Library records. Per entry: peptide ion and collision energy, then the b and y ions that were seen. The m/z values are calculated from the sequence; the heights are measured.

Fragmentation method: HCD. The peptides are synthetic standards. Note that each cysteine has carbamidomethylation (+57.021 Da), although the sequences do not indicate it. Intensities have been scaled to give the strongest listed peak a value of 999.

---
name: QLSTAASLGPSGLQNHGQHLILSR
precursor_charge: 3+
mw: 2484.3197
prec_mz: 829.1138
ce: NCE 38
peakList:
  175.119: 643  # y1
  242.150: 338  # b2
  262.151: 380  # y2
  329.182: 233  # b3
  375.235: 604  # y3
  488.319: 348  # y4
  501.267: 58  # b5
  530.804: 139  # y9++
  601.403: 266  # y5
  736.908: 141  # y13++
  738.462: 358  # y6
  828.950: 350  # y15++
  829.441: 999  # b9
  857.461: 484  # y16++
  866.521: 139  # y7
  914.003: 84  # y17++
  923.542: 701  # y8
  957.519: 120  # y18++
  993.037: 96  # y19++
  1060.601: 506  # y9
  1174.644: 435  # y10
  1302.703: 220  # y11
  1472.808: 80  # y13
  1656.893: 77  # y15
  1713.914: 105  # y16

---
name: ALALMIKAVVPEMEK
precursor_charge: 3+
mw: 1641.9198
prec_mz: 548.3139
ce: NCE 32
peakList:
  147.113: 92  # y1
  185.128: 538  # b2
  256.166: 160  # b3
  276.155: 70  # y2
  317.149: 177  # y5++
  366.683: 11  # y6++
  369.250: 50  # b4
  406.757: 9  # b8++
  407.196: 167  # y3
  500.290: 60  # b5
  515.784: 161  # y9++
  536.238: 56  # y4
  572.326: 62  # y10++
  613.374: 42  # b6
  633.291: 999  # y5
  637.846: 109  # y11++
  694.388: 169  # y12++
  729.907: 652  # y13++
  732.360: 250  # y6
  741.469: 32  # b7
  786.449: 60  # y14++
  812.506: 204  # b8
  831.428: 183  # y7
  902.465: 443  # y8
  911.575: 130  # b9
  1010.643: 8  # b10
  1030.560: 306  # y9
  1143.644: 83  # y10
  1274.685: 32  # y11

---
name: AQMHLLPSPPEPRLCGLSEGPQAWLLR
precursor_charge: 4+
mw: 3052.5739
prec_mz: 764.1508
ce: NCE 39
peakList:
  175.119: 520  # y1
  200.103: 170  # b2
  288.203: 250  # y2
  294.187: 26  # y4++
  331.143: 55  # b3
  396.215: 36  # b7++
  401.287: 347  # y3
  439.731: 16  # b8++
  442.261: 286  # y7++
  468.202: 630  # b4
  470.772: 22  # y8++
  488.258: 21  # b9++
  535.293: 15  # y9++
  581.286: 999  # b5
  587.366: 692  # y4
  658.404: 858  # y5
  661.347: 17  # y17+++
  694.370: 826  # b6
  726.049: 29  # y19+++
  784.424: 48  # b14++
  786.462: 338  # y6
  791.423: 16  # b7
  878.455: 165  # b8
  878.470: 165  # y15++
  883.515: 374  # y7
  892.950: 44  # b16++
  926.996: 249  # y16++
  940.536: 337  # y8
  949.492: 38  # b17++
  1040.044: 341  # y18++
  1069.579: 72  # y9
  1086.040: 30  # b20++
  1088.570: 92  # y19++
  1156.611: 82  # y10
  1180.613: 18  # y21++
  1201.603: 22  # b11

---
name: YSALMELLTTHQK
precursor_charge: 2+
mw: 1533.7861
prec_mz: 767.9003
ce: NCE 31
peakList:
  147.113: 114  # y1
  251.103: 166  # b2
  275.171: 127  # y2
  322.140: 437  # b3
  412.230: 212  # y3
  435.224: 182  # b4
  513.278: 245  # y4
  550.792: 99  # y9++
  566.264: 25  # b5
  607.334: 146  # y10++
  614.326: 466  # y5
  642.853: 222  # y11++
  686.369: 180  # y12++
  695.307: 79  # b6
  727.410: 437  # y6
  808.391: 91  # b7
  840.494: 478  # y7
  969.536: 694  # y8
  1100.577: 999  # y9
  1213.661: 211  # y10
  1284.698: 145  # y11

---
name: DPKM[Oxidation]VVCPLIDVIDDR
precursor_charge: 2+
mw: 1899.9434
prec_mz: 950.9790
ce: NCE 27
peakList:
  175.119: 89  # y1
  290.146: 81  # y2
  341.182: 85  # b3
  405.173: 24  # y3
  488.217: 27  # b4
  587.286: 65  # b5
  617.325: 55  # y5
  686.354: 48  # b6
  732.352: 56  # y6
  780.892: 20  # y13++
  844.939: 148  # y14++
  845.436: 138  # y7
  846.385: 52  # b7
  893.466: 999  # y15++
  1055.573: 276  # y9
  1169.606: 23  # b10
  1215.604: 225  # y10
  1314.672: 164  # y11
  1413.741: 86  # y12
  1496.785: 47  # b13
  1560.776: 43  # y13

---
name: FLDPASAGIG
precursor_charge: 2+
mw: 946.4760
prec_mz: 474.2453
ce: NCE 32
peakList:
  189.123: 220  # y2
  261.160: 227  # b2
  376.187: 160  # b3
  544.277: 88  # b5
  631.309: 114  # b6
  759.367: 999  # b8

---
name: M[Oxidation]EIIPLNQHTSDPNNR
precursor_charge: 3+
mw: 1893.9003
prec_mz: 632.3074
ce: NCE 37
peakList:
  175.119: 168  # y1
  277.085: 309  # b2
  390.169: 339  # b3
  500.258: 999  # y4
  591.766: 57  # y10++
  696.834: 130  # y12++
  702.317: 87  # y6
  753.376: 68  # y13++
  803.364: 229  # y7
  940.423: 156  # y8
  1068.482: 42  # y9
  1182.525: 60  # y10

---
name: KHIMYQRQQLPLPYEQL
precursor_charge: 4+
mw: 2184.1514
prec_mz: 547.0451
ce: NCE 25
peakList:
  132.102: 185  # y1
  225.121: 10  # b5+++
  260.160: 55  # y2
  266.161: 7  # b2
  362.527: 6  # b8+++
  389.203: 7  # y3
  405.213: 92  # b9+++
  442.908: 203  # b10+++
  475.259: 164  # b11+++
  512.954: 127  # b12+++
  543.287: 31  # b8++
  545.305: 147  # b13+++
  599.659: 33  # b14+++
  607.317: 253  # b9++
  642.673: 65  # b15+++
  649.319: 172  # y5
  663.859: 492  # b10++
  673.349: 11  # b5
  685.359: 15  # b16+++
  686.359: 10  # y16+++
  712.385: 49  # b11++
  762.403: 14  # y6
  768.927: 999  # b12++
  817.453: 20  # b13++
  859.456: 73  # y7
  898.985: 168  # b14++
  963.506: 68  # b15++

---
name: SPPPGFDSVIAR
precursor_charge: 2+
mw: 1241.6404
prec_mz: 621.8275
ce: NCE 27
peakList:
  175.119: 7  # y1
  185.092: 241  # b2
  246.156: 3  # y2
  282.145: 66  # b3
  359.240: 2  # y3
  379.198: 3  # b4
  436.219: 3  # b5
  458.309: 3  # y4
  481.259: 64  # y9++
  529.785: 999  # y10++
  545.341: 23  # y5
  578.311: 195  # y11++
  583.287: 4  # b6
  660.367: 11  # y6
  698.314: 2  # b7
  807.436: 7  # y7
  864.457: 22  # y8
  961.510: 181  # y9
  1058.563: 424  # y10

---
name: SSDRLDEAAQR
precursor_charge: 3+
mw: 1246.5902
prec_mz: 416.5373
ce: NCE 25
peakList:
  175.071: 154  # b2
  175.119: 101  # y1
  187.611: 34  # y3++
  223.130: 47  # y4++
  223.603: 20  # b4++
  280.145: 6  # b5++
  290.098: 3  # b3
  303.178: 206  # y2
  337.659: 71  # b6++
  374.215: 576  # y3
  402.180: 76  # b7++
  437.699: 27  # b8++
  445.252: 420  # y4
  446.199: 59  # b4
  479.757: 141  # y8++
  537.270: 999  # y9++
  559.283: 42  # b5
  574.294: 200  # y5
  580.786: 853  # y10++
  674.310: 226  # b6
  689.321: 68  # y6
  802.405: 16  # y7
  803.353: 234  # b7
  874.390: 67  # b8
  945.427: 4  # b9